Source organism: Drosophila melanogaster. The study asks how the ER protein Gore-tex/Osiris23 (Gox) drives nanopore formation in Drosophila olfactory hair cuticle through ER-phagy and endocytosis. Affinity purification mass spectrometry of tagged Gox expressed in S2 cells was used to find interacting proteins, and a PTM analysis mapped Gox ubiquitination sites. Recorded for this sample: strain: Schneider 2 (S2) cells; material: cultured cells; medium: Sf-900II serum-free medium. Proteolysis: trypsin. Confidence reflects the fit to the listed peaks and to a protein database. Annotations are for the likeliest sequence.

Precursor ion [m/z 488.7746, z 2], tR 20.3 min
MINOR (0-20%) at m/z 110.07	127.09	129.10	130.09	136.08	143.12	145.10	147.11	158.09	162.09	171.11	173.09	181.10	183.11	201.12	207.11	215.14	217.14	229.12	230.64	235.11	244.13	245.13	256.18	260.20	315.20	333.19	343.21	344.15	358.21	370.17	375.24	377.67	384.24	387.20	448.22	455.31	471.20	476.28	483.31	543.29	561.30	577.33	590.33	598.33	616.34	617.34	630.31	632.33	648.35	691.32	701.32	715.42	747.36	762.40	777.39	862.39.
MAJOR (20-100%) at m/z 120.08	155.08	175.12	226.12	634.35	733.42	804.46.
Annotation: y1 +R at 175.12; y3 +SL at 375.24; y4 +T at 476.28; y5 +T at 577.33; y6 +G at 634.35; y7 +V at 733.42; y8 +A at 804.46; b2 +AT at 173.09; b3 +A at 244.13; y1-NH3 at 158.09; y6-H2O at 616.34; y7-H2O at 715.42; b2-H2O at 155.08; b3-H2O at 226.12; a2 at 145.10; int AV-CO at 143.12; int AV at 171.11; int SL-H2O at 183.11; int SL at 201.12
Putative peptide: ATAVGTTSLR
Reliability: 0.99
Modifications: none; Calculated monoisotopic mass: 975.5349 Da; Explained intensity: 56%; Bonds covered: 7 of 9; Protein match: Nuclear pore membrane glycoprotein 210 (Gp210, A1Z6H7); Protein positions: 592-601; Precursor neutral mass: 975.535 Da; Residues the ladder does not order: A1-T2, S8-L9